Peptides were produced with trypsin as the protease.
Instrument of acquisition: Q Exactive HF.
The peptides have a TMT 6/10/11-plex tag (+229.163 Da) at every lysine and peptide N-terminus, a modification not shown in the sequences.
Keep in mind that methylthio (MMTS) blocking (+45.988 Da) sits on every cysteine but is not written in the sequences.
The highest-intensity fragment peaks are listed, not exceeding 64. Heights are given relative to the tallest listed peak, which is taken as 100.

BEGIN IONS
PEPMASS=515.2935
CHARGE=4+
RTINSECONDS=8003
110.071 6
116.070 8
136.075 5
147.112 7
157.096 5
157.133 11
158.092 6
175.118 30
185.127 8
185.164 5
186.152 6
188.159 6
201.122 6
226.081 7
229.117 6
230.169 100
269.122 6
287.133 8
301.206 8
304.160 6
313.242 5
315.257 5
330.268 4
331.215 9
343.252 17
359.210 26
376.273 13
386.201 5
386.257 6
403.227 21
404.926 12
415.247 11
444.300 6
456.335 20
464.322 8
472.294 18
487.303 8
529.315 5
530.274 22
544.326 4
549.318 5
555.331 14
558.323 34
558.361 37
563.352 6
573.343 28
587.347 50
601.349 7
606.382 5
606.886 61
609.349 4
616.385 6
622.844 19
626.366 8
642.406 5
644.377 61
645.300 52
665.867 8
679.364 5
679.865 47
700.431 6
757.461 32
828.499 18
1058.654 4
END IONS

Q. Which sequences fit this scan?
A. ANDDLKENIAIVER
Posterior probability: 0.99

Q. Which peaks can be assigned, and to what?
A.
y1	175.12
y2	304.16
y3	403.23
y5	587.35
y6	700.43
b1	301.21
b2	415.25
b3	530.27
b4	645.30
b6++	558.32
b7++	622.84
b8++	679.87
y1-NH3	158.09
y2-NH3	287.13
y3-NH3	386.20
b6-H2O++	549.32
internal KEN	601.35
tag ion	230.17

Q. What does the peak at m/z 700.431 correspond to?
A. The ion observed at m/z 700.431 is y6. It represents the last 6 residues (IAIVER), charge 1+.